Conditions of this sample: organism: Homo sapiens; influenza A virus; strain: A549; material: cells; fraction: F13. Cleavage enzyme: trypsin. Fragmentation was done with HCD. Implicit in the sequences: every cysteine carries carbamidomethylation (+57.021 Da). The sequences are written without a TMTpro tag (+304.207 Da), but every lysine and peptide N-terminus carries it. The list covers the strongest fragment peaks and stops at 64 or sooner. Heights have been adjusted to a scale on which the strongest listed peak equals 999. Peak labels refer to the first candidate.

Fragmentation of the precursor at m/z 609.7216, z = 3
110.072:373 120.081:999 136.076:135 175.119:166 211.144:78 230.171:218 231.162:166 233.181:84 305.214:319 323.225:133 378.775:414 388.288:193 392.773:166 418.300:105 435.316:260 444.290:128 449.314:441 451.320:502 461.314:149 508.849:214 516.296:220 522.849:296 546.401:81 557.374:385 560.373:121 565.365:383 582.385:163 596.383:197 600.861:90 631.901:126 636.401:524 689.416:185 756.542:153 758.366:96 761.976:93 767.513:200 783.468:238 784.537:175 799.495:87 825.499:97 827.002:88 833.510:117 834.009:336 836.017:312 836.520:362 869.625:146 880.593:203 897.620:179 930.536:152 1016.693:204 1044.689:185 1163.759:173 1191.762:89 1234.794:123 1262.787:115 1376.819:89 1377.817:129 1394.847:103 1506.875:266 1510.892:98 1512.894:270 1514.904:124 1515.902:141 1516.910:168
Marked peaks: imm. F = 120.081, int. IP = 211.144, b1++ = 231.162, intact tag = 305.214, b4++ = 392.773, b5++ = 449.314, y1 = 451.320, b1 = 461.314, b6++ = 522.849, a2 = 546.401, b2-NH3 = 557.374, y2 = 565.365, b7++ = 596.383, b8++ = 631.901, y3 = 636.401, a4 = 756.542, b4-NH3 = 767.513, y4 = 783.468, b4 = 784.537, a5 = 869.625, b5-NH3 = 880.593, b5 = 897.620, y5 = 930.536, a6 = 1016.693, b6 = 1044.689, a7 = 1163.759, b7 = 1191.762, a8 = 1234.794, b8 = 1262.787
Hits: {"RIPILFFANK": 0.99}
Calculated mass: 1826.1428 Da
Intensity explained: 54%
Bonds covered: 7 of 9
Measured neutral mass: 1826.143 Da
Order taken from the database: I2-I4